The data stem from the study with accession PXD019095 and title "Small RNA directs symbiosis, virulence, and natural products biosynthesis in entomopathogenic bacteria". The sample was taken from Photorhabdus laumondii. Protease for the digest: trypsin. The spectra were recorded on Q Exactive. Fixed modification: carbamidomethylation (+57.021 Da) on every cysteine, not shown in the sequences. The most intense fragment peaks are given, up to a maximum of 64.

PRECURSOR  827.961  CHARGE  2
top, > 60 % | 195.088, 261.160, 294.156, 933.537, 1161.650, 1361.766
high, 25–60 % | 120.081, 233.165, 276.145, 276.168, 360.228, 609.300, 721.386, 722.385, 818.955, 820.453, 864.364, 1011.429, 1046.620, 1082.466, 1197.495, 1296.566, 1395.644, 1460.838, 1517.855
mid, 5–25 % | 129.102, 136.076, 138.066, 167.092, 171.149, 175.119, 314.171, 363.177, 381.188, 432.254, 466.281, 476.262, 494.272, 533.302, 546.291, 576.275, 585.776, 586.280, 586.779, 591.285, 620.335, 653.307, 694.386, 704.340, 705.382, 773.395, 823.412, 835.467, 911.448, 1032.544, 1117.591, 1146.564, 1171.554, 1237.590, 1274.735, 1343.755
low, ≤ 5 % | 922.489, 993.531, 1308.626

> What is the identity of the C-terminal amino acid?
R = arginine.

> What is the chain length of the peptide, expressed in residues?
Residue count: 16.

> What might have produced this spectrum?
#1 HGVSLDIIVTSTGLSR | high, 99%

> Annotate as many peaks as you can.
m/z 195.088: b(2)
m/z 1361.766: y(13)
m/z 294.156: b(3)
m/z 933.537: y(9)
m/z 1161.650: y(11)
m/z 818.955: precursor-H2O^2+
m/z 1517.855: y(15)
m/z 820.453: y(8)
m/z 1046.620: y(10)
m/z 609.300: b(6)
m/z 1460.838: y(14)
m/z 722.385: b(7)
m/z 721.386: y(7)
m/z 276.145: b(3)-H2O
m/z 175.119: y(1)
m/z 835.467: b(8)
m/z 381.188: b(4)
m/z 1274.735: y(12)
m/z 494.272: b(5)
m/z 476.262: b(5)-H2O
m/z 620.335: y(6)
m/z 363.177: b(4)-H2O
m/z 694.386: a(7)
m/z 466.281: a(5)
m/z 167.092: a(2)
m/z 1343.755: y(13)-H2O
m/z 591.285: b(6)-H2O
m/z 533.302: y(5)
m/z 432.254: y(4)
Likely interfering peptide: LFVVDAFCGANADTR, charge 2, m/z 828.40; its peaks: b(2) 261.160, y(2) 276.168, b(3) 360.228, y(5) 576.275, y(7) 704.340, y(8) 864.364, y(9) 1011.429, y(10) 1082.466, y(11) 1197.495, y(12) 1296.566, y(13) 1395.644